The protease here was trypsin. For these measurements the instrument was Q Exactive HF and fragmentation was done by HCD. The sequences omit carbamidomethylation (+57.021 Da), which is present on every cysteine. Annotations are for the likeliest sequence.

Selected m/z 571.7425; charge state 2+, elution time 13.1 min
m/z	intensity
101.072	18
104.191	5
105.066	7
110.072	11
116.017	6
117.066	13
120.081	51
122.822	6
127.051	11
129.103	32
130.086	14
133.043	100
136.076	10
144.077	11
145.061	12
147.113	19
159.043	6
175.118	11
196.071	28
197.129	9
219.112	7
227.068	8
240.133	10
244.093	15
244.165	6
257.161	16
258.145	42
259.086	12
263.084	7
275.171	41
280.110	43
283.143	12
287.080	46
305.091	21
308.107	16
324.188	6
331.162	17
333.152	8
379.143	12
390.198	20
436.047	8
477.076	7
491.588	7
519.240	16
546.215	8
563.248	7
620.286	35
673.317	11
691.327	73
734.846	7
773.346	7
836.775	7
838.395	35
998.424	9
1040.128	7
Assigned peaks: 101.072 [imm(Q)], 117.066 [a_2], 120.081 [imm(F)], 127.051 [b_2-H2O], 129.103 [y_1-H2O], 130.086 [y_1-NH3], 133.043 [imm(C(cam))], 145.061 [b_2], 147.113 [y_1], 219.112 [internal FA], 244.093 [internal DQ], 257.161 [y_2-H2O], 258.145 [y_2-NH3], 275.171 [y_2], 280.110 [internal CF-CO], 287.080 [b_3-H2O], 305.091 [b_3], 308.107 [internal CF], 379.143 [internal CFA], 390.198 [y_3], 519.240 [y_4], 620.286 [y_5], 673.317 [y_6-H2O], 691.327 [y_6], 838.395 [y_7], 998.424 [y_8]
Candidate: GSCFATEDQK
Confidence: firm, 99%
Other possibilities: none close
PTMs: only the fixed ones
Monoisotopic mass: 1141.4710 Da
Mass error: -0.5 ppm
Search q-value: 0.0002
Precursor neutral mass: 1141.470 Da
Stretches of unproven order: G1-S2